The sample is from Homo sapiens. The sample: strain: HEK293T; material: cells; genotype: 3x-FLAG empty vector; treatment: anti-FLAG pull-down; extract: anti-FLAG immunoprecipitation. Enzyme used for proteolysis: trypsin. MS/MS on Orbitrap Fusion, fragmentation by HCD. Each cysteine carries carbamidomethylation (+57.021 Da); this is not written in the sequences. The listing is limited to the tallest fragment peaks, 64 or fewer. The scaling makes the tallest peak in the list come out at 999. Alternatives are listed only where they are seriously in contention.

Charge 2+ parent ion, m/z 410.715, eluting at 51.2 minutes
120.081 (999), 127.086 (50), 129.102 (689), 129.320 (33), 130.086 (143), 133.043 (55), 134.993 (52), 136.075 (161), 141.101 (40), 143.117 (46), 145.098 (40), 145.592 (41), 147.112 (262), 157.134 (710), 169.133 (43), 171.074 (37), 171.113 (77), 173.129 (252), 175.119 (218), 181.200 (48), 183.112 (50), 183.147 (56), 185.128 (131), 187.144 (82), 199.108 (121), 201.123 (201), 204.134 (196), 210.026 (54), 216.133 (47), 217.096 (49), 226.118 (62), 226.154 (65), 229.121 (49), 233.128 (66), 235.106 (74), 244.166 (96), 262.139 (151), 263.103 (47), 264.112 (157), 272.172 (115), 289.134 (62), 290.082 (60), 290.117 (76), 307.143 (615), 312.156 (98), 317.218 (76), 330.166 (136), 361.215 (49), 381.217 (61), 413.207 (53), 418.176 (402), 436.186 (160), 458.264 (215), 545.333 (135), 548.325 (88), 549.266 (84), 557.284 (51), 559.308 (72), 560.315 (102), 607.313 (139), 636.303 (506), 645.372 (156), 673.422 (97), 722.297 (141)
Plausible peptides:
  ALSLECK (very strong, 99%)
Mods: only the fixed ones; Molecular formula: C34H61N9O12S; Theoretical neutral mass: 819.4160 Da; Protein: Protein MON2 homolog (MON2, Q7Z3U7); Residues: 23-29; Protein's organism: Homo sapiens; Neutral mass: 819.415 Da; Order not fixed by the main ion series: A1-L2
Fragment ions: y1-H2O 129.102, y1-NH3 130.086, Imm-C(cam) 133.043, y1 147.112, a2 157.134, b2 185.128, a3 244.166, y2-H2O 289.134, y2-NH3 290.117, y2 307.143, SLE-H2O internal 312.156, SLE internal 330.166, y3-H2O 418.176, y3 436.186, y4 549.266, y5 636.303